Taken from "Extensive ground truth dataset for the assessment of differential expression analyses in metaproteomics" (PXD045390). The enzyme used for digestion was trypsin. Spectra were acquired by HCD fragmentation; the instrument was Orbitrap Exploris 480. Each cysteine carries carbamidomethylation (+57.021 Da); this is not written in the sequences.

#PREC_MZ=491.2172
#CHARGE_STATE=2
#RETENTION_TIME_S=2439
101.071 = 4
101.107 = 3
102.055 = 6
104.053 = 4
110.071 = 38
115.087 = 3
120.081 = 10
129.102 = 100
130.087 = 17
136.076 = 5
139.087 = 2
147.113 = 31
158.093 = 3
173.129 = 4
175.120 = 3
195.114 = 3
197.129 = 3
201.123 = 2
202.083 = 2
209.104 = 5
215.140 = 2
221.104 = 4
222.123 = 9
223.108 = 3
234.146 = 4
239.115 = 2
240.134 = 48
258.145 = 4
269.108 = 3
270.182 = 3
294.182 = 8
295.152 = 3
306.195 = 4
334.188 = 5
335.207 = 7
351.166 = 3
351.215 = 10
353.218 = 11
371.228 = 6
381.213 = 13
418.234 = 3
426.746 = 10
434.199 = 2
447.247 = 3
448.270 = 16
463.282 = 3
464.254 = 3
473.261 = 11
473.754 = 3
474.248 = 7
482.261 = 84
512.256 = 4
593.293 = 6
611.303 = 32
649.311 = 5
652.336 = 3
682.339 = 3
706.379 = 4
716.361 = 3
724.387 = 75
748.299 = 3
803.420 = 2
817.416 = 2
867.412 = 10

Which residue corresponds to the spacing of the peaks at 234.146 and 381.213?
Gap: 147.067 | Match: phenylalanine (F) | Residue mass: 147.068

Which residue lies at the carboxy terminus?
Lysine, i.e. K.

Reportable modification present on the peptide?
No, none.

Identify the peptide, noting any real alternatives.
1. GGSMHMFSK, 0.99

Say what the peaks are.
K immonium 101.107; M immonium 104.053; H immonium 110.071; F immonium 120.081; y1-H2O 129.102; y1-NH3 130.087; y1 147.113; b3 202.083; y2 234.146; y3 381.213; y7(2+) 434.199; y4 512.256; y5 649.311; b7 748.299